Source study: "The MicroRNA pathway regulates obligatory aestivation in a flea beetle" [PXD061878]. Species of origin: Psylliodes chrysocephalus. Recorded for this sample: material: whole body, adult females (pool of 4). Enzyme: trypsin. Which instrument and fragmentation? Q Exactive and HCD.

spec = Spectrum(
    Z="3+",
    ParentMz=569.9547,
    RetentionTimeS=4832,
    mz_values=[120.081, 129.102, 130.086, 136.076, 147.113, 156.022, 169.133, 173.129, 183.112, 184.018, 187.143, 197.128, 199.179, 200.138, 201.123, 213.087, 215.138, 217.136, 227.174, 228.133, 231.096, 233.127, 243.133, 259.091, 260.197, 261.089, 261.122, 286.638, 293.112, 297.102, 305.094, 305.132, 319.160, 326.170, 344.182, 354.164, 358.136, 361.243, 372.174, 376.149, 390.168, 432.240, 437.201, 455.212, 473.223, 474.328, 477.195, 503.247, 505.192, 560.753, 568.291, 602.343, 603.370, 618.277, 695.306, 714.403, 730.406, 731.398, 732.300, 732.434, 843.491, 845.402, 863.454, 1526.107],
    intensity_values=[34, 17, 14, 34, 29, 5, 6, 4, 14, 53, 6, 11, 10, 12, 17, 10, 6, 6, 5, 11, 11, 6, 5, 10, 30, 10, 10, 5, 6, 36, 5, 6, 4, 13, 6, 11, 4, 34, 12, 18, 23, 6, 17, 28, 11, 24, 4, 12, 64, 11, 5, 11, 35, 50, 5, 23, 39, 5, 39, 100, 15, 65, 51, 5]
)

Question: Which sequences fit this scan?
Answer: DPYEINLMEELTLK (confidence 0.99)

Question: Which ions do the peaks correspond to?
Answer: 129.102 y1-H2O+; 130.086 y1-NH3+; 136.076 immonium Y; 147.113 y1+; 187.143 int LT-CO; 197.128 int LT-H2O; 200.138 int IN-CO; 213.087 b2+; 215.138 int LT; 228.133 int IN; 231.096 int EE-CO; 233.127 int PY-CO; 243.133 int EI; 259.091 int EE; 260.197 y2+; 261.089 int ME; 261.122 int PY; 293.112 int YE; 326.170 int ELT-H2O; 344.182 int ELT; 354.164 int EEL-H2O; 358.136 b3-H2O+; 361.243 y3+; 372.174 int EEL; 376.149 b3+; 390.168 int PYE; 473.223 int EELT; 474.328 y4+; 477.195 a4+; 503.247 int PYEI; 505.192 b4+; 603.370 y5+; 618.277 b5+; 714.403 y6-H2O+; 845.402 b7+; 863.454 y7+

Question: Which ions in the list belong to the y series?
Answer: y1, y2, y3, y4, y5 and y7.

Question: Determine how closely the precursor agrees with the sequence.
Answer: Calculation gives m/z 569.9552, hence an error of -0.8 ppm.